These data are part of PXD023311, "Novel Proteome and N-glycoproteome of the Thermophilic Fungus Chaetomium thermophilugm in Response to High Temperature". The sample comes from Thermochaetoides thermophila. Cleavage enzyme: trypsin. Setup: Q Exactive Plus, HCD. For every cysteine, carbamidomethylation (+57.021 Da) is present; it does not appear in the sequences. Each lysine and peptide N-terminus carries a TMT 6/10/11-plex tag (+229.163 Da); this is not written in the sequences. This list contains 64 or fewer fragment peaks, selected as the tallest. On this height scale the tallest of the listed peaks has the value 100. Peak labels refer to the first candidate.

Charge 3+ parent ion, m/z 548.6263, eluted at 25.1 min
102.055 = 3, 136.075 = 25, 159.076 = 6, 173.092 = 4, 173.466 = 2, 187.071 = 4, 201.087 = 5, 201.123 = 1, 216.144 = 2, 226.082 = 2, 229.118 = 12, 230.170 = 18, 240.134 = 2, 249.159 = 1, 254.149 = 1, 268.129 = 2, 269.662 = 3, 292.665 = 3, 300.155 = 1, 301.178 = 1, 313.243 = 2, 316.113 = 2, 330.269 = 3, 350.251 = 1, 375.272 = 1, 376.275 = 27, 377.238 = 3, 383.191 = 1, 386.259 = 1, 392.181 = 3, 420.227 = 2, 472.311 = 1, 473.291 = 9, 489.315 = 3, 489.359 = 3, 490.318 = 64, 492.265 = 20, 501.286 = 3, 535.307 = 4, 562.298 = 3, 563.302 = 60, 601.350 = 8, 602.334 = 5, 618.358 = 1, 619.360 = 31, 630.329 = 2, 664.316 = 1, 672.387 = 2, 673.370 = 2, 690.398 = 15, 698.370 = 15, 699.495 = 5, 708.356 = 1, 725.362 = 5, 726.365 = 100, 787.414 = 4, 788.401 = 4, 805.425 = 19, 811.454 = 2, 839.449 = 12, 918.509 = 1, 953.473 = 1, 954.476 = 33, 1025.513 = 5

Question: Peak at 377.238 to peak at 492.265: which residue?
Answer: The observed gap, 115.027, agrees with the residue mass of aspartate (D), 115.027.

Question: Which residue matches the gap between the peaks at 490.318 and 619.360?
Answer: The residue matching the gap of 129.042 is glutamate (E), residue mass 129.043.

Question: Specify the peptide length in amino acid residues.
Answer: It has 10 residues.

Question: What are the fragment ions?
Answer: y(1) +K 376.275, y(2) +N 490.318, y(3) +E 619.360, y(4) +A 690.398, y(5) +D 805.425, y(6) +L 918.509, b(1) +F 377.238, b(2) +D 492.265, b(3) +A 563.302, b(4) +Y 726.365, b(5) +L 839.449, b(6) +D 954.476, b(7) +A 1025.513, y(2)-H2O 472.311, y(2)-NH3 473.291, y(3)-H2O 601.350, y(3)-NH3 602.334, y(3)-H2O++ 301.178, y(4)-H2O 672.387, y(4)-NH3 673.370, y(5)-H2O 787.414, y(5)-NH3 788.401, b(4)-H2O 708.356, a(3) 535.307, a(4) 698.370, a(5) 811.454, int. DA-CO 159.076, int. AE-CO 173.092, int. DA 187.071, int. AE 201.087, int. LD-CO 201.123, int. LD 229.118, int. LDA 300.155, int. DAE 316.113, int. YLD 392.181, immonium E 102.055, immonium Y 136.075, intact tag 230.170

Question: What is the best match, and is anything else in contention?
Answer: {"FDAYLDAENK": "99%"}

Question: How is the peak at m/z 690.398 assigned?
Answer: m/z 690.398: y(4), the last 4 residues (AENK), charge 1+.

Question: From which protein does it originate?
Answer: Septin-like protein (CTHT_0032480, G0S572, Chaetomium thermophilum), residues 297 to 306.